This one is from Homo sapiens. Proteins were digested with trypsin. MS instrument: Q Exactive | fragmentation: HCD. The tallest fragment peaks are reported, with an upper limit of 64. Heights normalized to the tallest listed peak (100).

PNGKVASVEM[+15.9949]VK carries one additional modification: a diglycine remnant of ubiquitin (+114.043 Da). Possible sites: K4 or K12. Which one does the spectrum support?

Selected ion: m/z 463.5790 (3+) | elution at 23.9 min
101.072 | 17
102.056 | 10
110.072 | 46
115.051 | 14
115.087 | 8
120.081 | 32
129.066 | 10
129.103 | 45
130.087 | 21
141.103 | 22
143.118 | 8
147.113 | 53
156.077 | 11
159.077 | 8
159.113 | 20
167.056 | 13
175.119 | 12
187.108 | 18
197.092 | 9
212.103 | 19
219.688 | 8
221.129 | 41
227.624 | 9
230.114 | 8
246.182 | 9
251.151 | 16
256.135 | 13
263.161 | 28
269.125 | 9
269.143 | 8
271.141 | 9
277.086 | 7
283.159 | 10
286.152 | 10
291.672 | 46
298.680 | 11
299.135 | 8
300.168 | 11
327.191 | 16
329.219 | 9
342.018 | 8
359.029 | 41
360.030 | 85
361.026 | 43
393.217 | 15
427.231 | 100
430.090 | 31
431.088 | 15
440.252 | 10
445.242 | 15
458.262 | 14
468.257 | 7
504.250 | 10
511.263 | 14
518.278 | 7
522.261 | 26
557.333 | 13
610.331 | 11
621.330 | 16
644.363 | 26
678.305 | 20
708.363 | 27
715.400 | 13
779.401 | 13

Compatible with y1 at 147.113, y4 at 522.261 and y6 at 708.363: K4. Not compatible: K12. With the modification at K4, the peptide reads PNGK[+114.0429]VASVEM[+15.9949]VK.

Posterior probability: 0.99
Ion assignments: immonium E = 102.056; y1-H2O = 129.103; y1-NH3 = 130.087; y1 = 147.113; b2 = 212.103; y2 = 246.182; b4^2 = 256.135; b3 = 269.125; y3-CH4SO = 329.219; y3 = 393.217; y4-CH4SO = 458.262; y4-H2O = 504.250; b4 = 511.263; y4 = 522.261; y5-CH4SO = 557.333; b5 = 610.331; y5 = 621.330; y6-CH4SO = 644.363; y6 = 708.363; y7-CH4SO = 715.400; y7 = 779.401